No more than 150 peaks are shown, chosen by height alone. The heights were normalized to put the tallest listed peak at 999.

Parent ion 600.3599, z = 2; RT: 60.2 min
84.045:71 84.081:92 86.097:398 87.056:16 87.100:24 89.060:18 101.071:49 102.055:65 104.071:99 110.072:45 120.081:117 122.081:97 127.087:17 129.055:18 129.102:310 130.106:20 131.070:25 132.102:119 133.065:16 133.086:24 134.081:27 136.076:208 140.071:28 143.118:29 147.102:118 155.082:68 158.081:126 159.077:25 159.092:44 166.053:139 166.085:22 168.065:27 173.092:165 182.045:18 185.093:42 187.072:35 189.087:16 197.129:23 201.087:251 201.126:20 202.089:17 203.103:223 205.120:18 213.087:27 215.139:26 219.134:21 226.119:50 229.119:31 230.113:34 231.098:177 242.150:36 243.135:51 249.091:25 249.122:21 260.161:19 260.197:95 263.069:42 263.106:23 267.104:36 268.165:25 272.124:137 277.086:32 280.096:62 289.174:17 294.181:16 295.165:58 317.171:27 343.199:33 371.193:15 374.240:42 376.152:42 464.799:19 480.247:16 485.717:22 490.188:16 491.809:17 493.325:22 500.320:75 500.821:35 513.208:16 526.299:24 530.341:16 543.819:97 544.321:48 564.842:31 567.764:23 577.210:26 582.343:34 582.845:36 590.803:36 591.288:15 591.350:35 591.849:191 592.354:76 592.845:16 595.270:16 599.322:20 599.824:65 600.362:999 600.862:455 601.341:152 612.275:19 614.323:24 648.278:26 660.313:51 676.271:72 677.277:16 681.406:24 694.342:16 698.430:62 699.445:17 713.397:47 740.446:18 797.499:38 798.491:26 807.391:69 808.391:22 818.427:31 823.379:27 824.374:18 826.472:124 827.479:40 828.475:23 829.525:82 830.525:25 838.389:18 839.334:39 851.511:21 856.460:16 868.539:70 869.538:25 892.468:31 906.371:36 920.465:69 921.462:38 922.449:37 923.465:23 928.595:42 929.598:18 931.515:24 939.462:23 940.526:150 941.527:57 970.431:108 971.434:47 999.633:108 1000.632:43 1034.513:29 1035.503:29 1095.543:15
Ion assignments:
- 84.045: imm E-H2O
- 84.081: imm K-NH3
- 86.097: imm L/I
- 87.056: imm N
- 87.100: imm L/I isotope
- 102.055: imm E
- 132.102: y_1
- 173.092: a_2
- 201.087: b_2
- 202.089: b_2 isotope
- 260.197: y_2
- 272.124: b_3
- 343.199: a_4
- 371.193: b_4
- 374.240: y_3
- 464.799: y_8++
- 491.809: y_9-NH3++
- 500.320: y_9++
- 500.821: y_9++ isotope
- 526.299: b_10-NH3++
- 564.842: y_10++
- 591.350: prec-H2O++
- 591.849: prec-NH3++
- 592.354: prec-NH3++ isotope
- 600.362: prec++
- 600.862: prec++ isotope
- 614.323: b_6
- 713.397: b_7
- 826.472: b_8
- 827.479: b_8 isotope
- 828.475: b_8 2nd isotope
- 829.525: y_7
- 830.525: y_7 isotope
- 928.595: y_8
- 929.598: y_8 isotope
- 940.526: b_9
- 941.527: b_9 isotope
- 999.633: y_9
- 1000.632: y_9 isotope
What it could be:
  AEAVSRVLNKL: firm, 99%
Chemical formula: C52H94N16O16
Monoisotopic mass: 1198.7034 Da
Error: +1.6 ppm
Explained intensity: 46%
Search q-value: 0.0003
Protein: Copper transport protein ATOX1 (ATOX1, O00244)
Protein's organism: Homo sapiens
Order not fixed by the main ion series: S5-R6

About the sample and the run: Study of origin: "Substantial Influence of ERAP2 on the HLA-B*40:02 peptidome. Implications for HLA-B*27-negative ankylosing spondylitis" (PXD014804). Biological source: Homo sapiens. Undigested sample; no protease applied. Fragmentation by HCD; spectra measured on Q Exactive.